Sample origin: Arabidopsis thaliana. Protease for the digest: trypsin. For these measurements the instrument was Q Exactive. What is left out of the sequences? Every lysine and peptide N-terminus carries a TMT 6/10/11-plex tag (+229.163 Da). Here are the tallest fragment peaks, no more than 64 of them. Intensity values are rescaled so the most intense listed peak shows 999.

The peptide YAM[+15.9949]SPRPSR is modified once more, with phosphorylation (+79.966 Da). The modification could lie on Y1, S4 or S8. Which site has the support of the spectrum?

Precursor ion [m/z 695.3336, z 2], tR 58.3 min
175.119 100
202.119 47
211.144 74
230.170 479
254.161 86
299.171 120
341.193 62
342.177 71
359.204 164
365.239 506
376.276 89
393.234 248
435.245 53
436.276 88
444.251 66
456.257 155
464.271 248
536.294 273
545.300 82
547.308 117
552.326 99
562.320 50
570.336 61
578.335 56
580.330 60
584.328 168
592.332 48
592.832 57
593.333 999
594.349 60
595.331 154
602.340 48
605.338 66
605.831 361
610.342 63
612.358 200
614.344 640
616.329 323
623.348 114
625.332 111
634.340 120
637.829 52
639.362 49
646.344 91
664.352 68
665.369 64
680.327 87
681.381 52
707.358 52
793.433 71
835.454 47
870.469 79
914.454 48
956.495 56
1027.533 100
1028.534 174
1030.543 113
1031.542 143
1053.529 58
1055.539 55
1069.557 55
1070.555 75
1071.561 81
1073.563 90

So it is S4: YAM[+15.9949]S[+79.9663]PRPSR. The site that agrees with b1 at 393.234 and b2 at 464.271 is S4 and not Y1. Agreement with y3 at 359.204 and y5 at 612.358 is found for S4 but not for S8.

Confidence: very high
Labelled peaks: 365.239 (a1), 230.170 (intact tag), 393.234 (b1), 464.271 (b2), 612.358 (y5), 359.204 (y3), 595.331 (y5-NH3), 1031.542 (b7-H3PO4 iso1), 547.308 (b3-CH4SO), 1030.543 (b7-H3PO4), 175.119 (y1), 646.344 (precursor-H3PO4++), 436.276 (a2), 680.327 (b4-H3PO4), 342.177 (y3-NH3), 341.193 (y3-H2O), 594.349 (y5-H2O), 681.381 (y6-H3PO4)